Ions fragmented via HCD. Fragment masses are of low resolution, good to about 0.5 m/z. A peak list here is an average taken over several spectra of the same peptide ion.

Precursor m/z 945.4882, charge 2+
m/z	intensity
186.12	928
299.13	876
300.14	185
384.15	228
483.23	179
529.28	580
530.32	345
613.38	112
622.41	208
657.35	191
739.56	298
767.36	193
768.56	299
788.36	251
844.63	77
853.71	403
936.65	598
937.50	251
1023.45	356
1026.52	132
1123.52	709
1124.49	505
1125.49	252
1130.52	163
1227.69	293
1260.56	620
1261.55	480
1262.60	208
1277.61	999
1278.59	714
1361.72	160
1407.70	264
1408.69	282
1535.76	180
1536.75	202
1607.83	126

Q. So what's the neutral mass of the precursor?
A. Computed: 1888.962 Da. Method: (m/z − 1.00728) × 2.

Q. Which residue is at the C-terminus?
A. Arginine (R)

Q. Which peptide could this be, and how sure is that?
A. LAVAGAFHTSFMQPAVSR
Reliability: near certain

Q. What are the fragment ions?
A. a5+ (384.15) | b6+ (483.23) | y5+ (529.28) | y6+ (657.35) | b8+ (767.36) | y14++ (768.56) | y7+ (788.36) | y16-H2O++ (844.63) | y16++ (853.71) | parent-H2O++ (936.65) | y10+ (1123.52) | y10+ 13C (1124.49) | y11+ (1260.56) | y11+ 13C (1261.55) | b13+ (1361.72) | y12+ (1407.70) | y12+ 13C (1408.69) | y14+ (1535.76) | y14+ 13C (1536.75)

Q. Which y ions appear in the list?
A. y5, y6, y7, y10, y11, y12, y14 and y16.

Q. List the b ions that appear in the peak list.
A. b6, b8 and b13.

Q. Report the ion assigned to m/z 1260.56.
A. You are looking at y11+ at m/z 1260.56, which corresponds to the last 11 residues (HTSFMQPAVSR), charge 1+.